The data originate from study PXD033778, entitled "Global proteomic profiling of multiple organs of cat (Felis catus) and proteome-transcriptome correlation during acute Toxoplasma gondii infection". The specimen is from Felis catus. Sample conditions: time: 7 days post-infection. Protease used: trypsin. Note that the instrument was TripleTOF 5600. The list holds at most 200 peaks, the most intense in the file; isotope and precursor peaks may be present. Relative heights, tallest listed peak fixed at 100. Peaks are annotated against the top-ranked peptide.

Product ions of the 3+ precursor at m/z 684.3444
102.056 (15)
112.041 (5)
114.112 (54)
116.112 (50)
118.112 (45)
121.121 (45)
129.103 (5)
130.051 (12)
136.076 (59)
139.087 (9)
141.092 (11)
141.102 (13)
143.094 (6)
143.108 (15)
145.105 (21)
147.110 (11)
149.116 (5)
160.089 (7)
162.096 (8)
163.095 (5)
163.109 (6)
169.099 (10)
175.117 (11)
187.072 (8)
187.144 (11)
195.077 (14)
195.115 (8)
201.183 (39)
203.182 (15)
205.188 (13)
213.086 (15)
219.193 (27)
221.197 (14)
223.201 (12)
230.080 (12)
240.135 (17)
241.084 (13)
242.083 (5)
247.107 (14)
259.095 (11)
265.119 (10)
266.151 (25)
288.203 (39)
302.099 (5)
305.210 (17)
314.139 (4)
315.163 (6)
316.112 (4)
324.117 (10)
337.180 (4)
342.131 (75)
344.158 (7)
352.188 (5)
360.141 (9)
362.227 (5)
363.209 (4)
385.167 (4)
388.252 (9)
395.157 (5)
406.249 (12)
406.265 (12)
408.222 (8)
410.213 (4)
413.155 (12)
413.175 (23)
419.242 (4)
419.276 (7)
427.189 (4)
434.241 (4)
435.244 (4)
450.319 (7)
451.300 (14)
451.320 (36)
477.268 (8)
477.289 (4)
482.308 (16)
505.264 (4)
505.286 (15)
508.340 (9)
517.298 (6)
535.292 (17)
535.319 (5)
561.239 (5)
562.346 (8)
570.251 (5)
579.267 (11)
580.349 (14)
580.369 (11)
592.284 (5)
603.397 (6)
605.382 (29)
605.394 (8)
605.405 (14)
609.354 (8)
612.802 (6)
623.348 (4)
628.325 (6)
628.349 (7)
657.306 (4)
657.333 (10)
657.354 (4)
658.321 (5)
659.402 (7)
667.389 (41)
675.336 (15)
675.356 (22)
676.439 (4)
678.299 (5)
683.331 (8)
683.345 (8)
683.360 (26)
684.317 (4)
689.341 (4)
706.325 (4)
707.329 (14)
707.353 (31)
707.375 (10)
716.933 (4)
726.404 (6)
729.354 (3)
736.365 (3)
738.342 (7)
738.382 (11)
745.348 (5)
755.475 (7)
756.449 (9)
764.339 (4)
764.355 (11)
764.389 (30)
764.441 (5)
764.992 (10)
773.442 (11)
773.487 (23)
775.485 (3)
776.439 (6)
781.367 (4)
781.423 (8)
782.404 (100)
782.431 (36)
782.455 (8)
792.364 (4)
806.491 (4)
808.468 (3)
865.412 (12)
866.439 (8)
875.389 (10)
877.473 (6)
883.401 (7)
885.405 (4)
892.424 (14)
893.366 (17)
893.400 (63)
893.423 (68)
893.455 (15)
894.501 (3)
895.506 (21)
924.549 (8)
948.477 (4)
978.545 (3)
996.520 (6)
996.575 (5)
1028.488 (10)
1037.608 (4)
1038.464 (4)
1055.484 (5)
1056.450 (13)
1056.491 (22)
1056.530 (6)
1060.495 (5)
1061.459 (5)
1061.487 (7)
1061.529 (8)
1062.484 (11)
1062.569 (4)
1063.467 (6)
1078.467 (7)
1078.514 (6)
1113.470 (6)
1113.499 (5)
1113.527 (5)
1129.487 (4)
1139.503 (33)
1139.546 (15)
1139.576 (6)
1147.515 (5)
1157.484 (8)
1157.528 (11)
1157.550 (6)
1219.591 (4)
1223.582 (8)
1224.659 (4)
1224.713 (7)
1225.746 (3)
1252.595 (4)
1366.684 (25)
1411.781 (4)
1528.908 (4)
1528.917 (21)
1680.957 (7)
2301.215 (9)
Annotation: 451.320 is y1 +K[iTRAQ8plex] | 580.369 is y2 +E | 667.389 is y3 +S | 781.423 is y4 +N | 406.265 is b1 +[iTRAQ8plex]-T | 535.292 is b2 +E | 707.353 is b4 +GD | 764.389 is b5 +G | 893.423 is b6 +E | 1056.491 is b7 +Y | 1157.528 is b8 +T | 562.346 is y2-H2O | 978.545 is y6-NH3 | 517.298 is b2-H2O | 689.341 is b4-H2O | 875.389 is b6-H2O | 1038.464 is b7-H2O | 1139.503 is b8-H2O | 1252.595 is b9-H2O | 1028.488 is a7 | 230.080 is internal-GDG | 302.099 is internal-EGD | 102.056 is immonium E | 136.076 is immonium Y | 114.112 is reporter | 116.112 is reporter | 118.112 is reporter | 121.121 is reporter
Top candidate: [iTRAQ8plex]-TEGDGEYTLNSEK[iTRAQ8plex] [0.90]
Elemental formula: C73[13C]14H139N21[15N]2O33 | Share of listed intensity explained: 27% | Precursor neutral mass: 2050.011 Da | Order not shown by the fragments: G3-D4